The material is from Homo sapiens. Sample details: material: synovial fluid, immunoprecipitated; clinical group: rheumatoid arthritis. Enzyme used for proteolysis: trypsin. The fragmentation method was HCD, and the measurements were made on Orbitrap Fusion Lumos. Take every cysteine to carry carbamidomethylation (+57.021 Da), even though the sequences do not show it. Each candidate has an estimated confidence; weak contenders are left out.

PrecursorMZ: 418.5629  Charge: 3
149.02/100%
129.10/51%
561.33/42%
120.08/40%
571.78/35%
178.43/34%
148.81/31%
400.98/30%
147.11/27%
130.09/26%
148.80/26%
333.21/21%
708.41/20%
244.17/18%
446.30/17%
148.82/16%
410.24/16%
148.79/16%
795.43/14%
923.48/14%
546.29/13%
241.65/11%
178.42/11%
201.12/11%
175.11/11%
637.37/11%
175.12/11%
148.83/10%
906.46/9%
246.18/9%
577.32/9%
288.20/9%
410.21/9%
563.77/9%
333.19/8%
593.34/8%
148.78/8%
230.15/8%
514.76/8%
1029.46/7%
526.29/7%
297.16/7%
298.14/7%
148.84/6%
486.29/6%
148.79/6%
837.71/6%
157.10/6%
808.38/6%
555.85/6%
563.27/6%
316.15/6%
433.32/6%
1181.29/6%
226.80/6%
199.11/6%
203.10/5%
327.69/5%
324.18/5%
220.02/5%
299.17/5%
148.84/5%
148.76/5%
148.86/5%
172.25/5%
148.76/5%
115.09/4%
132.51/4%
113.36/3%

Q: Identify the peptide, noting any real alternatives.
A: TTKQSFDLSVK, very strong, 99%

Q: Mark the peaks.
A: 147.11 y1 | 246.18 y2 | 333.21 y3 | 446.30 y4 | 561.33 y5 | 795.43 y7 | 923.48 y8 | 526.29 y9^2+ | 203.10 b2 | 546.29 b5 | 808.38 b7 | 129.10 y1-H2O | 130.09 y1-NH3 | 906.46 y8-NH3 | 157.10 b3-H2O^2+ | 175.11 a2 | 298.14 int(DLS-H2O) | 316.15 int(DLS) | 120.08 immonium F

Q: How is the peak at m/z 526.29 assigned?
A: Peak at m/z 526.29, assigned y9^2+: the last 9 residues (KQSFDLSVK), charge 2+.

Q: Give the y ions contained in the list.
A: y1, y2, y3, y4, y5, y7, y8 and y9.